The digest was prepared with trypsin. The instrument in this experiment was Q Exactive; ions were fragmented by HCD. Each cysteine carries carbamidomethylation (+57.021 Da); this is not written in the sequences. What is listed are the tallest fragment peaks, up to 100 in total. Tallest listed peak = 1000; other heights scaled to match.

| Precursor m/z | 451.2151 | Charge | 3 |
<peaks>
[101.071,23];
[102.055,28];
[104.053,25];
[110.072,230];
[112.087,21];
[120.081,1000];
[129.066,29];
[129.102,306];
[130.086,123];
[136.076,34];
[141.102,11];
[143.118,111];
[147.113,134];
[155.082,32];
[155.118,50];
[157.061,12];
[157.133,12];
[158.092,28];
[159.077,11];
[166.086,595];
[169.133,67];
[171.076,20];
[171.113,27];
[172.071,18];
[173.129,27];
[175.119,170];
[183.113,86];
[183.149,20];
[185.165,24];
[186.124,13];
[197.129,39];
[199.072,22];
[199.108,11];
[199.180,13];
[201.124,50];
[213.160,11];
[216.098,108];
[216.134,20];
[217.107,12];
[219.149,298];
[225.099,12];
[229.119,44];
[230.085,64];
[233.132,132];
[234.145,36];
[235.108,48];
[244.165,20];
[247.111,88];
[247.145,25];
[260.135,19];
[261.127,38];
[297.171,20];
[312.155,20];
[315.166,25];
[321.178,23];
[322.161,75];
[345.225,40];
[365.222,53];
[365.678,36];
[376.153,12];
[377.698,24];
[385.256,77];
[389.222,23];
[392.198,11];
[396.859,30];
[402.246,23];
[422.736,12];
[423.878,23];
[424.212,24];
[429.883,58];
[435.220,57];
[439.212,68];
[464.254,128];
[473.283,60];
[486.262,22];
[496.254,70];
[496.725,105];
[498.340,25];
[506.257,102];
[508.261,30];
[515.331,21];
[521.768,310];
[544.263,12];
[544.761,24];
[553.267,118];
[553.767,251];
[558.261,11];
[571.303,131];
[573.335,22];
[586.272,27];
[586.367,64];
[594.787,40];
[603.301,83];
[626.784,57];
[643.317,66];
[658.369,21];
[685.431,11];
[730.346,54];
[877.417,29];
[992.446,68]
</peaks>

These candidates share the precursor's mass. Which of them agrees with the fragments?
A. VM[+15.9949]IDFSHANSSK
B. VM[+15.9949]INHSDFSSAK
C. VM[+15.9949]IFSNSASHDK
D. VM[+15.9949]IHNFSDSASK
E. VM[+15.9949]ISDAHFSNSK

The answer is A, VM[+15.9949]IDFSHANSSK. Number of matched b and y ions: 16 for A, 6 for B, 6 for C, 7 for D and 8 for E.

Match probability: 0.99
Fragment assignments:
120.081 → immonium F
129.102 → y(1)-H2O
110.072 → immonium H
147.113 → y(1)
130.086 → y(1)-NH3
553.267 → y(10)++
496.725 → y(9)++
506.257 → y(5)
247.111 → b(2)
183.113 → b(2)-CH4SO
322.161 → y(6)++
439.212 → y(8)++
992.446 → y(9)
643.317 → y(6)
429.883 → p-CH4SO+++
626.784 → y(11)++
435.220 → y(4)
730.346 → y(7)
594.787 → y(11)-CH4SO++
365.678 → y(7)++
234.145 → y(2)
877.417 → y(8)
104.053 → immonium M
321.178 → y(3)
216.134 → y(2)-H2O
376.153 → int M[+15.9949]ID
544.263 → y(10)-H2O++